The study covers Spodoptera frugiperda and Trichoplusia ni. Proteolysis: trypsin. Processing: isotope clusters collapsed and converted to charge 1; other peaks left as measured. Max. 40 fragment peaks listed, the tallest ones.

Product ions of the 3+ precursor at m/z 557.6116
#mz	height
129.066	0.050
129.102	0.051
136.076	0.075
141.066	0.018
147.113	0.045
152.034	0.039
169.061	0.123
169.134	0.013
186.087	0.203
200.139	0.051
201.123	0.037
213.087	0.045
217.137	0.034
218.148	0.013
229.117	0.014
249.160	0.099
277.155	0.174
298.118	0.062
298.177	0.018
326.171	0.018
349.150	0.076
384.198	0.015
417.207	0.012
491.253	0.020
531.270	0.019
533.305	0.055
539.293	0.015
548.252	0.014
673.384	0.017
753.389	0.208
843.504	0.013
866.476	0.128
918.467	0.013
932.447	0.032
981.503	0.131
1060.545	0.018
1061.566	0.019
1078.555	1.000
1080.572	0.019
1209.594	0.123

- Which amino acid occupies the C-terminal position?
  Lysine, symbol K.

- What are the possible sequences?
  1. GQYLMPN(deam)IGYGSNKK	99%

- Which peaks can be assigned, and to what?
  129.102 = y1-H2O, 136.076 = immonium Y, 147.113 = y1, 169.061 = b2-NH3, 186.087 = b2, 201.123 = internal-N(deam)I-CO, 213.087 = internal-PN(deam), 229.117 = internal-N(deam)I, 249.160 = internal-YL-CO, 277.155 = internal-YL, 326.171 = internal-PN(deam)I, 349.150 = b3, 491.253 = y9++, 531.270 = y10-NH3++, 533.305 = y5, 753.389 = y7, 866.476 = y8, 981.503 = y9, 1060.545 = y10-H2O, 1078.555 = y10, 1209.594 = y11

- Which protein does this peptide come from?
  Large ribosomal subunit protein eL32 (RpL32, Q962T1, Spodoptera frugiperda), residues 50 to 64; it is shared, with other genes numbering 1.

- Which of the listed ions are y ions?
  y1, y5, y7, y8, y9, y10 and y11.

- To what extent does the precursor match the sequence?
  Using the theoretical m/z of 557.6117, one obtains an error of -0.3 ppm.

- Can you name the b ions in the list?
  b2 and b3.